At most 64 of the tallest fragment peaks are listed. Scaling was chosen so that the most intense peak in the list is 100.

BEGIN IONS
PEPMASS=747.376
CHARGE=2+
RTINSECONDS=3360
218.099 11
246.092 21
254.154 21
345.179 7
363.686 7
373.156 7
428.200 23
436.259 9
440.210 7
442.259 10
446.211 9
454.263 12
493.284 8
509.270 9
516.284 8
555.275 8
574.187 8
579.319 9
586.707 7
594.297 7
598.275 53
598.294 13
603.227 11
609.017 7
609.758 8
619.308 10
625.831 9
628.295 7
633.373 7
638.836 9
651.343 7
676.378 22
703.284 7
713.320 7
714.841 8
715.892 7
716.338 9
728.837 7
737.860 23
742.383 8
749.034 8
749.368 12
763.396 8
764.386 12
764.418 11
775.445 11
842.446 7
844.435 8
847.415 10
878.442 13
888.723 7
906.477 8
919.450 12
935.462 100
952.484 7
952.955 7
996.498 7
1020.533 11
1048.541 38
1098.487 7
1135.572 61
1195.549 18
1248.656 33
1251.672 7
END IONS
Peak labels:
764.386: y6
878.442: y7 +N
935.462: y8 +G
1048.541: y9 +I
1135.572: y10 +S
1248.656: y11 +I
246.092: b2 +AC[+71.0371]
446.211: b4 +IS
619.308: y5-NH3
428.200: b4-H2O
598.294: b6-H2O
713.320: b7-NH3
218.099: a2
ID: AC[+71.0371]ISIGNQNFEVK [99%]
Formula: C64H104N18O21S | Calculated monoisotopic mass: 1492.7344 Da | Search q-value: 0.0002 | Protein match: Dual specificity mitogen-activated protein kinase kinase 6 (MAP2K6, P52564) | Residues: 37-49 | Taxon: Homo sapiens | Measured neutral mass: 1492.737 Da

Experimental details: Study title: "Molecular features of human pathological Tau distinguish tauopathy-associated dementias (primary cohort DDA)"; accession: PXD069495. The analysed material came from Homo sapiens. The sample: material: cerebral cortex; clinical group: Alzheimer disease; extract: sarkosyl-insoluble fraction. Proteins were digested with trypsin. Spectrometer: timsTOF Pro.